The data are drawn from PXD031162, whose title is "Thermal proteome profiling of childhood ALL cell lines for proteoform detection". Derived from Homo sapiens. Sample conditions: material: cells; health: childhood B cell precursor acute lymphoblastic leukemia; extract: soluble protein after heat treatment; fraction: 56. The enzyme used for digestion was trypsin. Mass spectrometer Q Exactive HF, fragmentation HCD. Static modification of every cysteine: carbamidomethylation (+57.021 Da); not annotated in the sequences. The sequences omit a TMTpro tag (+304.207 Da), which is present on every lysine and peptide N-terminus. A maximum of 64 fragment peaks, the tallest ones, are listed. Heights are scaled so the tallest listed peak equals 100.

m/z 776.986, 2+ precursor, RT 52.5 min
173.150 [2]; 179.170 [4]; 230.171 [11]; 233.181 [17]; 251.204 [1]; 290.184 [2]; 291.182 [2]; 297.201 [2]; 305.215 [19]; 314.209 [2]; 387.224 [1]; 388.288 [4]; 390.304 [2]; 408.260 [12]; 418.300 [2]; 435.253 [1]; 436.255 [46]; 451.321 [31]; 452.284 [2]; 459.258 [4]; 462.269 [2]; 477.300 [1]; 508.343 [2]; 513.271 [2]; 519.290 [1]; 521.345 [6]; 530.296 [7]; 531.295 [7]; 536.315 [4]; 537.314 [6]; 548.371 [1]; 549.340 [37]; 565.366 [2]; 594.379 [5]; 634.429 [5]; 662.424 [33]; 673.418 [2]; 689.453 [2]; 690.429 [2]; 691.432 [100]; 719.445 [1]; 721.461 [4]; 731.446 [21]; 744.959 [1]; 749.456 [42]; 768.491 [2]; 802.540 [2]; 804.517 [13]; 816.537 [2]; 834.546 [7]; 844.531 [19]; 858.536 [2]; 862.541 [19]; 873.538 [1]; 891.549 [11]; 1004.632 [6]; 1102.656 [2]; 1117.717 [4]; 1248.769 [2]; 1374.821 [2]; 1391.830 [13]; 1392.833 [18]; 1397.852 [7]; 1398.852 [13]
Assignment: MLLSLPE(me)K
Certainty: 90%
Next best: n/a
PTMs: methylation on E7
Theoretical neutral mass: 1551.9555 Da
Intensity explained: 73%
Backbone bonds with an ion: 7 of 7
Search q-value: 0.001
Species: Homo sapiens
Precursor neutral mass: 1551.957 Da
Order not fixed by the main ion series: none
Peak labels: 305.215 = tag ion, 314.209 = int. LLS, 408.260 = a1, 436.255 = b1, 451.321 = y1, 521.345 = a2, 549.340 = b2, 594.379 = y2, 634.429 = a3, 662.424 = b3, 673.418 = y3-H2O, 691.432 = y3, 721.461 = a4, 731.446 = b4-H2O, 749.456 = b4, 804.517 = y4, 834.546 = a5, 844.531 = b5-H2O, 862.541 = b5, 873.538 = y5-H2O, 891.549 = y5, 1004.632 = y6, 1102.656 = b7, 1117.717 = y7